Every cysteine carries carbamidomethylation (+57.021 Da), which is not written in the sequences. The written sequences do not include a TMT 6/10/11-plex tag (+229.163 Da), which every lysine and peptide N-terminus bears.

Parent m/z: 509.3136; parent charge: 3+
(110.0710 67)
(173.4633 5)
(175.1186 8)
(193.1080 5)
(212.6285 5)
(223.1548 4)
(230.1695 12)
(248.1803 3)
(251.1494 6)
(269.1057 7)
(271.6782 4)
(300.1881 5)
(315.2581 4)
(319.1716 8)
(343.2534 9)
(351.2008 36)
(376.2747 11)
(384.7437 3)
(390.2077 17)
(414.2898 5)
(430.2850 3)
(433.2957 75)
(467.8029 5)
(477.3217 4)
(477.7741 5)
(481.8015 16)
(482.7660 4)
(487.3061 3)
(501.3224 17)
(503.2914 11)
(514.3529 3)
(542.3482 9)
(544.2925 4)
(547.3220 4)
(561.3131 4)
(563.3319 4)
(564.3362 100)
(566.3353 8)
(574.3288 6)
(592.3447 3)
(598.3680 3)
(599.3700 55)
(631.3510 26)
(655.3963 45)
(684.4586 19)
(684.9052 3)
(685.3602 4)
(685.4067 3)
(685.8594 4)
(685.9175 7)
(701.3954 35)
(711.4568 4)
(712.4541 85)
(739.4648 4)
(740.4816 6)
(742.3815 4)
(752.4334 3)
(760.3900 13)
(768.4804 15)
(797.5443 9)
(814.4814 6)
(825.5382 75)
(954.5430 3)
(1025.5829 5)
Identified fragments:
| m/z | ion |
|---|---|
| 376.27 | y1 |
| 433.30 | y2 |
| 564.34 | y3 |
| 701.40 | y4 |
| 351.20 | y4(2+) |
| 814.48 | y5 |
| 592.34 | y9(2+) |
| 343.25 | b1 |
| 414.29 | b2 |
| 542.35 | b3 |
| 599.37 | b4 |
| 712.45 | b5 |
| 825.54 | b6 |
| 481.80 | b7(2+) |
| 547.32 | b8(2+) |
| 315.26 | a1 |
| 514.35 | a3 |
| 684.46 | a5 |
| 797.54 | a6 |
| 223.15 | LH-CO internal |
| 251.15 | LH internal |
| 269.11 | HM internal |
| 110.07 | imm. H |
| 230.17 | cleaved tag |
Rank 1: IAQGLLHMGK 0.99
Mods: only the fixed ones | Chemical formula: C63[13C]8H122N16[15N]2O16S | Calculated mass: 1524.9216 Da | Precursor error: -1.7 ppm | Intensity explained: 69% | Bonds covered: 9 of 9 | Protein: 26S proteasome regulatory subunit RPN1 (CTHT_0033320, G0S5K9) | Location: 756-765 | Species: Chaetomium thermophilum

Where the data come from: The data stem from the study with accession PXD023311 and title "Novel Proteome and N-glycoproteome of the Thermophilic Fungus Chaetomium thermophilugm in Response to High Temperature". Organism(s): Thermochaetoides thermophila. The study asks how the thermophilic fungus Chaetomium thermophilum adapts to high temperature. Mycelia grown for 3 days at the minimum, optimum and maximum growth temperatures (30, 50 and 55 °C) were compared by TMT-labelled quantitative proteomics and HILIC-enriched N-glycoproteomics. enzyme=trypsin. Fragmentation was carried out by HCD, with Q Exactive Plus as the instrument.